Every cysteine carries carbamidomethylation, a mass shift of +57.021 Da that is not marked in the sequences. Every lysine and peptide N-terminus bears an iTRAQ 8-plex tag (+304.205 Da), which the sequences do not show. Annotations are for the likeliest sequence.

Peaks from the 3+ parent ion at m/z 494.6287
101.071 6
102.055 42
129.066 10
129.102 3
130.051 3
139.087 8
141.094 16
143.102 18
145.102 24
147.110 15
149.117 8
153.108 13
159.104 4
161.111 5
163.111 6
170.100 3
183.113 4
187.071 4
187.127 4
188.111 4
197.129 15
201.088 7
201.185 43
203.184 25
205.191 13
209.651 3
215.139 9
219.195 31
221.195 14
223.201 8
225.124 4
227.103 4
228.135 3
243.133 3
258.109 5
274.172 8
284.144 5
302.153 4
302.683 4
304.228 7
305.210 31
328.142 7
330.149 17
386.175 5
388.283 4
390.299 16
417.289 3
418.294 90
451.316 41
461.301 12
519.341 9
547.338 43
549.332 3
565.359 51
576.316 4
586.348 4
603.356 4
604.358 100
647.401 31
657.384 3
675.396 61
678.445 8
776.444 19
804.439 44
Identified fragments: y1 +K = 451.316, y2 +N = 565.359, y3 +I = 678.445, b1 +L = 418.294, b2 +E = 547.338, b3 +G = 604.358, b4 +A = 675.396, b5 +E = 804.439, b3-H2O = 586.348, b4-H2O = 657.384, a1 = 390.299, a2 = 519.341, a4 = 647.401, a5 = 776.444, internal GA-CO = 101.071, internal GA = 129.066, internal EG = 187.071, internal AE = 201.088, internal EI-CO = 215.139, internal EI-H2O = 225.124, internal IN = 228.135, internal EI = 243.133, internal EGA = 258.109, immonium E = 102.055, tag ion = 305.210
Putative peptide: LEGAEINK
Conf.: secure
Elemental formula: C51[13C]14H112N16[15N]2O20; Precursor error: -4.6 ppm; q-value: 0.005; Precursor neutral mass: 1480.864 Da

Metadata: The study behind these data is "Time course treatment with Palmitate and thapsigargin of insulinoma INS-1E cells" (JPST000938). Taxonomy: Rattus rattus. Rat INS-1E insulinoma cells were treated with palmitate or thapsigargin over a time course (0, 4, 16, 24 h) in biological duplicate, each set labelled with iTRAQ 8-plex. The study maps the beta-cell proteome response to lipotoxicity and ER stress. Sample details: material: INS-1E insulinoma cells; strain: INS-1E. Digestion enzyme: trypsin. MS instrument: LTQ Orbitrap Velos | fragmentation: HCD.